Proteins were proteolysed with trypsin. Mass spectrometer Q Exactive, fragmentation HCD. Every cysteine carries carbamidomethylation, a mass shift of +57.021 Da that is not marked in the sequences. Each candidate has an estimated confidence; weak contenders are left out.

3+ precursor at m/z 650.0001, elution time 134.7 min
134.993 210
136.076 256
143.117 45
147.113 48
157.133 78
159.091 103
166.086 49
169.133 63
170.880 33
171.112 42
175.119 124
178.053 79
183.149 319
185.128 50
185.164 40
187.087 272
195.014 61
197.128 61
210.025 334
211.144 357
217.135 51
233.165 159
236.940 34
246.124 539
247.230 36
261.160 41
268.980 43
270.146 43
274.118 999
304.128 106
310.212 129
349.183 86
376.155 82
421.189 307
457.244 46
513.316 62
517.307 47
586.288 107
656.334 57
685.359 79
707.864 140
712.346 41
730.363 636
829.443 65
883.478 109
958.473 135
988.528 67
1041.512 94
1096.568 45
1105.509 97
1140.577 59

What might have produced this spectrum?
SWFIPLVM(+15.99)EVPFHSSR
Confidence: very strong, 99%

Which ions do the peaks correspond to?
mz,ion
159.091,imm. W
169.133,internal VP-CO
175.119,y1
183.149,internal IP-CO
197.128,internal VP
211.144,internal IP
233.165,internal FI-CO
246.124,a2
261.160,internal FI
274.118,b2
310.212,internal PLV
349.183,y3
376.155,internal VM(+15.99)E
421.189,b3
457.244,internal PLVM(+15.99)
586.288,internal PLVM(+15.99)E
685.359,internal PLVM(+15.99)EV
707.864,y12++
712.346,y6-H2O
730.363,y6
958.473,y8
1041.512,y9-CH4SO
1105.509,y9
1140.577,y10-CH4SO